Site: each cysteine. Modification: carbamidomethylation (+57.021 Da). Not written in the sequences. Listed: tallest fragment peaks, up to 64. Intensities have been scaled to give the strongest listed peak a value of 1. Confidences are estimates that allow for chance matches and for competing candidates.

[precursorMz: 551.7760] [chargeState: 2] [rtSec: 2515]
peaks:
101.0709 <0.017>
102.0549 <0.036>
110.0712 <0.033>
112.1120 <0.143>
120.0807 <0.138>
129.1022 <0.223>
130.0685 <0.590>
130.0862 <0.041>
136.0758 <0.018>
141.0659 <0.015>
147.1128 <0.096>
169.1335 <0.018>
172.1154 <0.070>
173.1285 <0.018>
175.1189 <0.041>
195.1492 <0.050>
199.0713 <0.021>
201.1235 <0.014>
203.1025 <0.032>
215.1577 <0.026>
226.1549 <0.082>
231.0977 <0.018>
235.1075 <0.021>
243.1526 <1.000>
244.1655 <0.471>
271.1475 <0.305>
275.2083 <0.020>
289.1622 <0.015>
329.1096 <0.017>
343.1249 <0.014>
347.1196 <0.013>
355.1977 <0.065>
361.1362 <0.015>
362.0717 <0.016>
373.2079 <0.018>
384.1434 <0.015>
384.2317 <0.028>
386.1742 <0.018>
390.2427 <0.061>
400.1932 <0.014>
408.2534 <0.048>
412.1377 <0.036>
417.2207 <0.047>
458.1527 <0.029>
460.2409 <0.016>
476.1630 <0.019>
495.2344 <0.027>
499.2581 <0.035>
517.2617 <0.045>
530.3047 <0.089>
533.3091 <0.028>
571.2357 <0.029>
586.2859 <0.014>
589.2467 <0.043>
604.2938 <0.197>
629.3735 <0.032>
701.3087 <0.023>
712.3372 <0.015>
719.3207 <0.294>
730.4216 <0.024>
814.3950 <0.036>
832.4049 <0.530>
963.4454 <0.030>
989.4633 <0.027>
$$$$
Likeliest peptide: (+26)-LMLDSGSEPK (moderate, 75%) or anything else (very weak, 25%)
Observed mass: 1101.537 Da
Fragment matches:
m/z 102.0549: imm E
m/z 112.1120: a1
m/z 129.1022: y1-H2O
m/z 130.0862: y1-NH3
m/z 147.1128: y1
m/z 226.1549: y2-H2O
m/z 243.1526: a2
m/z 244.1655: y2
m/z 271.1475: b2
m/z 347.1196: int DSGS
m/z 355.1977: y3-H2O
m/z 361.1362: int SGSE
m/z 373.2079: y3
m/z 384.2317: b3
m/z 460.2409: y4
m/z 499.2581: b4
m/z 517.2617: y5
m/z 586.2859: b5
m/z 604.2938: y6
m/z 701.3087: y7-H2O
m/z 712.3372: b7-H2O
m/z 719.3207: y7
m/z 814.3950: y8-H2O
m/z 832.4049: y8
m/z 963.4454: y9

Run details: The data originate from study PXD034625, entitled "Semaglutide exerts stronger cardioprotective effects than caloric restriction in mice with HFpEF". Origin (species): Mus musculus. Conditions of this sample: material: blood plasma. enzyme=trypsin. MS/MS fragmentation: HCD.